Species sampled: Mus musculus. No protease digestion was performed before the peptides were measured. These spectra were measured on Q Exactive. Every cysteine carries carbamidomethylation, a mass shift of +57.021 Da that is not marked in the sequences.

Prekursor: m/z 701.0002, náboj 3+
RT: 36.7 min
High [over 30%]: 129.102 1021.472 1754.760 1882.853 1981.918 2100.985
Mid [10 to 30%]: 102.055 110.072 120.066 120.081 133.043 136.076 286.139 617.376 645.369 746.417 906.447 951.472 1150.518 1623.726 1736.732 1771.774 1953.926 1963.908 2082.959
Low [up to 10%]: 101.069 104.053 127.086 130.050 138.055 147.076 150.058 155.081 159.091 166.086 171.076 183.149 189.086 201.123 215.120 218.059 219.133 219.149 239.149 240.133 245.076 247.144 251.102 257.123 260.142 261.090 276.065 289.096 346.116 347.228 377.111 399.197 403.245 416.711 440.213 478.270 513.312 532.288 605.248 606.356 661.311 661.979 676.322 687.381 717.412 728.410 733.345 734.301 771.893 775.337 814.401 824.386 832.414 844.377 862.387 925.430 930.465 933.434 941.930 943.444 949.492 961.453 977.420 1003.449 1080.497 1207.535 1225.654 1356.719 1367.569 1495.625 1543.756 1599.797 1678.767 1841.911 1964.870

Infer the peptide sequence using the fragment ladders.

Precursor at m/z 701.0002 and 3+, hence neutral mass 2099.979 Da.

The y ions, taken from the C-terminus, build up from water plus a proton (19.018):
y1 120.066: +101.048 = T
y2 219.133: +99.067 = V
y3 347.228: +128.095 = K
y4 478.270: +131.042 = M
y5 606.356: +128.086 = K
y(n) 951.472: +345.116 = a gap (residues unknown)
y(n) 1953.926: +1002.454 = a gap (residues unknown)
Spacing between the final y ion and MH+: 147.06 = F

b series, N-terminal residue first, counted from a proton (1.007):
b2 247.144: +246.137 = possibly F + V
b3 403.245: +156.101 = R
b4 532.288: +129.043 = E
b5 645.369: +113.081 = L/I
b6 746.417: +101.048 = T
b7 906.447: +160.030 = C(+57.02)
b8 1021.472: +115.025 = D
b9 1150.518: +129.046 = E
b10 1207.535: +57.017 = G
b11 1367.569: +160.034 = C(+57.02)
b12 1495.625: +128.056 = Q
b13 1623.726: +128.101 = K
b14 1754.760: +131.034 = M
b15 1882.853: +128.093 = K
b16 1981.918: +99.065 = V
How far from the last b ion to MH+ minus water? 101.06 = T

Between the cleavages of b 247.144 and y 1953.926, by the precursor mass: 99.08 = V

With a calculated mass of 2099.980 Da, FVREITCDEGCQKMKVT is the matched peptide. The mass differences alone cannot distinguish L from I.

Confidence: firm
Ion assignments: y1-H2O 102.055; immonium M 104.053; y1 120.066; immonium F 120.081; immonium C(cam) 133.043; y2-H2O 201.123; int(GC) 218.059; y2 219.133; a2 219.149; int(DE) 245.076; b2 247.144; int(KM) 260.142; int(CD) 276.065; int(CQ) 289.096; int(GCQ) 346.116; y3 347.228; int(TCD) 377.111; b3 403.245; y4 478.270; b4 532.288; y5 606.356; a5 617.376; b5 645.369; b6-H2O 728.410; b6 746.417; b7 906.447; b15^2+ 941.930; y8 951.472; b8 1021.472; b9 1150.518; b10 1207.535; b11 1367.569; b12 1495.625; b13 1623.726; b14-H2O 1736.732; b14 1754.760; b15 1882.853; y16 1953.926; b16-H2O 1963.908; b16 1981.918; parent 2100.985